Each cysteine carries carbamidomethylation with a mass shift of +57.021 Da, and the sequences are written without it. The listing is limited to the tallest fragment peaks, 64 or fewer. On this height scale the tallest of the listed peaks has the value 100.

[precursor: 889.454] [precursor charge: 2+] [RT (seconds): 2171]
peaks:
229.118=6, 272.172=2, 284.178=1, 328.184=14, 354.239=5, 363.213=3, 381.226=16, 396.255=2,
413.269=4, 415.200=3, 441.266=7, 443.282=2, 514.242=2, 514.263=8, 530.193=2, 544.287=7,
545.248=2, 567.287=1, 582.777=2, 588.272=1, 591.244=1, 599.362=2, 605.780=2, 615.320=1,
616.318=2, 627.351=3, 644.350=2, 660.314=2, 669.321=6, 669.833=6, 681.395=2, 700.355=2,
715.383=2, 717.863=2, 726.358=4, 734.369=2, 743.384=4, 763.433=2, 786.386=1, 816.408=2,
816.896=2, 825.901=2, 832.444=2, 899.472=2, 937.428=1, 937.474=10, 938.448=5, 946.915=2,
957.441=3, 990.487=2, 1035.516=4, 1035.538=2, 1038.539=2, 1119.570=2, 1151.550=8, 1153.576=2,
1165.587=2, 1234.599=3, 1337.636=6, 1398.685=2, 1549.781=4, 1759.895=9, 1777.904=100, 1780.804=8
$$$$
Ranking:
1. DIVIWDVGHQAYPHK, probability 99%
Mods: none
Chemical formula: C83H120N22O22
Calculated monoisotopic mass: 1776.8948 Da
Explained intensity: 68%
Bond coverage: 10 of 14
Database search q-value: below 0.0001
From protein: 1-deoxy-D-xylulose-5-phosphate synthase (dxs, B8GXC4)
Position in protein: 69-83
Protein's organism: Caulobacter vibrioides
Observed mass: 1776.893 Da
Assignments: 381.226 y3 +PHK; 544.287 y4 +Y; 615.320 y5 +A; 743.384 y6 +Q; 937.474 y8 +GH; 1151.550 y10 +DV; 1337.636 y11 +W; 669.321 y11(2+); 1549.781 y13 +VI; 229.118 b2 +DI; 328.184 b3 +V; 441.266 b4 +I; 627.351 b5 +W; 1035.516 b9; 1234.599 b11 +QA; 816.408 b14(2+) +YPH; 363.213 y3-H2O; 726.358 y6-NH3; 567.287 y10-H2O(2+); 660.314 y11-H2O(2+); 1777.904 precursor; 514.263 internal VIWD

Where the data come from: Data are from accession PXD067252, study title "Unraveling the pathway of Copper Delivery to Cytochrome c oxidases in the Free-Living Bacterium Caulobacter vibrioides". The sample material stems from Caulobacter vibrioides NA1000. Recorded for this sample: strain: NA1000; material: whole cells. The peptides result from digestion with trypsin. The data come from timsTOF Pro.